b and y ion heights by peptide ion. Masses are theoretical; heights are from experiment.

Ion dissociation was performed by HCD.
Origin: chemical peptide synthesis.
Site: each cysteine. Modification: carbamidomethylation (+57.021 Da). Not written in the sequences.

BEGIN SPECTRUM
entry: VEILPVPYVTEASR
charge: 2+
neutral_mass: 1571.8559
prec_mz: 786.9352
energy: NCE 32
1118.58:1.00 y10
229.12:0.54 b2
922.46:0.39 y8
342.20:0.37 b3
461.74:0.12 y8^2+
1231.67:0.08 y11
1021.53:0.04 y9
662.35:0.04 y6
462.23:0.03 y4
563.28:0.03 y5
1344.75:0.03 y12
455.29:0.02 b4
333.19:0.02 y3
616.34:0.02 y11^2+
825.41:0.02 y7
552.34:0.01 b5
559.80:0.01 y10^2+
175.12:0.01 y1
511.27:0.01 y9^2+
651.41:0.01 b6
END SPECTRUM

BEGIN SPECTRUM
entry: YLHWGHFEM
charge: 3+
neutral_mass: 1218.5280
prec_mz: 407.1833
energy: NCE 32
150.06:1.00 y1
397.69:0.58 b6^2+
794.37:0.55 b6
414.21:0.47 b3
600.29:0.14 b4
806.33:0.12 y6
471.22:0.12 b7^2+
277.15:0.10 b2
472.20:0.10 y7^2+
563.23:0.10 y4
620.25:0.07 y5
END SPECTRUM

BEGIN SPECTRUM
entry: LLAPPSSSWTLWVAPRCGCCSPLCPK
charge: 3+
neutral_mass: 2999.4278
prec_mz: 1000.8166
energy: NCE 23
227.18:1.00 b2
298.21:0.45 b3
1352.12:0.33 y23^2+
1303.59:0.33 y22^2+
244.17:0.23 y2
781.84:0.14 y13^2+
924.41:0.12 y15^2+
1387.64:0.11 y24^2+
1031.48:0.11 y17^2+
404.20:0.10 y3
746.32:0.09 y12^2+
1255.07:0.08 y21^2+
1168.03:0.08 y19^2+
395.27:0.07 b4
1211.55:0.06 y20^2+
831.37:0.06 y14^2+
666.38:0.05 b7
147.11:0.04 y1
614.33:0.03 y5
END SPECTRUM